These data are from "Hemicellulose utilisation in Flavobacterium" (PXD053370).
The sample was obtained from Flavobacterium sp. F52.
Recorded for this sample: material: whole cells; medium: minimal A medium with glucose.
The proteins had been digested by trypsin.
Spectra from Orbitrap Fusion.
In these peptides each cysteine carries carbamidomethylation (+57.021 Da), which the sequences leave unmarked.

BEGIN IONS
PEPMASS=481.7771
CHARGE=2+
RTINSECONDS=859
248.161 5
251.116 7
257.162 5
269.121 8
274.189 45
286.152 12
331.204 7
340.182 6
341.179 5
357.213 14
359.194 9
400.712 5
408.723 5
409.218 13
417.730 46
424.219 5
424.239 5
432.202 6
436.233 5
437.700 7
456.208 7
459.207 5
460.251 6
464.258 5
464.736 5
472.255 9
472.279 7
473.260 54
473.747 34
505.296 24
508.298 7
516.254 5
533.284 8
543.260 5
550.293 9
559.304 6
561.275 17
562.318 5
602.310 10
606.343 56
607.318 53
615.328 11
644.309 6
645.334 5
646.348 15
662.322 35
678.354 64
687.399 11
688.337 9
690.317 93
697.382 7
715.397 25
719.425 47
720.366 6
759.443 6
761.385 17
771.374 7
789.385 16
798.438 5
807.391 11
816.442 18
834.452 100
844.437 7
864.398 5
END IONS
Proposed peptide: KDITSGLTK (99%)
Chemical formula: C41H75N11O15
Mass error: -4.9 ppm
Matched intensity: 42%
Cleavages seen: 7 of 8
Precursor neutral mass: 961.540 Da
Residues whose order the peaks leave open: S5-G6
Peak identities:
y2 248.161
y5 505.296
y6 606.343
y7 719.425
y8 834.452
y8++ 417.730
b3 357.213
b6 602.310
b7 715.397
b8 816.442
b8++ 408.723
y8-NH3++ 409.218
b3-NH3 340.182
b7-H2O 697.382
b8-H2O 798.438
a7 687.399
precursor-NH3++ 473.260
int. ITSG 359.194
Likely interfering peptide: ERAGFEVR (2+, m/z 482.25): y2 274.189, b2 286.152, y4 550.293, b5 561.275, y5 607.318, y6 678.354, b6 690.317, b7 789.385